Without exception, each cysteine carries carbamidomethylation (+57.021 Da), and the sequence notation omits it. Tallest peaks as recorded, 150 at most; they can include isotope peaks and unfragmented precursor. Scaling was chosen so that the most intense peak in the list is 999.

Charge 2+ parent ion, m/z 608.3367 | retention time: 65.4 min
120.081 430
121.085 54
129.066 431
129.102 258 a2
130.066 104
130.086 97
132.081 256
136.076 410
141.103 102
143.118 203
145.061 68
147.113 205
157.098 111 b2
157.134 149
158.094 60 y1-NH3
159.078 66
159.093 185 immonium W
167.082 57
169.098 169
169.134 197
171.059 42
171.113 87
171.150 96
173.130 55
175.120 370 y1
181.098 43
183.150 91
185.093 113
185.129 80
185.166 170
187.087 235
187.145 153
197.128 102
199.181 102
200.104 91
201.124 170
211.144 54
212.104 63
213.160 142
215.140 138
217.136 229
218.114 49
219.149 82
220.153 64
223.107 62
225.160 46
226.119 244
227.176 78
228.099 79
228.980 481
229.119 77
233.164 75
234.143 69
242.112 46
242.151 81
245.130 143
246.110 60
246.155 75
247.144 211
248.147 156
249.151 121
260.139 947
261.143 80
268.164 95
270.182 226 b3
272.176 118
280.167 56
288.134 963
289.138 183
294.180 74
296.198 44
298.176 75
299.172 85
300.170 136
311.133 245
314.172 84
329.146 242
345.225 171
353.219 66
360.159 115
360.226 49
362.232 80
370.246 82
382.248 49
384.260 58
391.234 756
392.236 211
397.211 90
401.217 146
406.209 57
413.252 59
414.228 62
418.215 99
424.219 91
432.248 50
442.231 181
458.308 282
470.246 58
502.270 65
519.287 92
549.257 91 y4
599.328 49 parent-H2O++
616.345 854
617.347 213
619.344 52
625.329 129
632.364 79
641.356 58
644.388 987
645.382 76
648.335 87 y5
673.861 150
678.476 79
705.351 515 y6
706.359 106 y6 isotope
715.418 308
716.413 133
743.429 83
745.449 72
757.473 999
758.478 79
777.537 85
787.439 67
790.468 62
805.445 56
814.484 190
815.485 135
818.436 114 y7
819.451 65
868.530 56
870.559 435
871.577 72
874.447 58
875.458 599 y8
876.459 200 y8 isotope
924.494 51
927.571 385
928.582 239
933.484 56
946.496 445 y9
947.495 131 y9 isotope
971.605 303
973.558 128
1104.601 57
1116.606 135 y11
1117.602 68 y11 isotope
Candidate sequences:
  VGLAGLGVMGWR (very strong, 99%)
Modified residues: none
Formula: C55H90N16O13S
Calculated monoisotopic mass: 1214.6594 Da
Matched intensity: 15%
Bonds covered: 9 of 11
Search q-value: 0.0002
Residues whose order the peaks leave open: M9-W11
Probably co-isolated: TWLVVPQPFK, charge 2, m/z 607.85; its peaks: 147.113 [y1] | 288.134 [b2] | 294.180 [y2] | 391.234 [y3] | 401.217 [b3] | 616.345 [y5] | 715.418 [y6] | 814.484 [y7] | 927.571 [y8]

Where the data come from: Sample details: organism: Metallosphaera javensis; material: whole cells; treatment: none (host monoculture). The proteins had been digested by trypsin. MS instrument: Orbitrap Exploris 480 | fragmentation: HCD.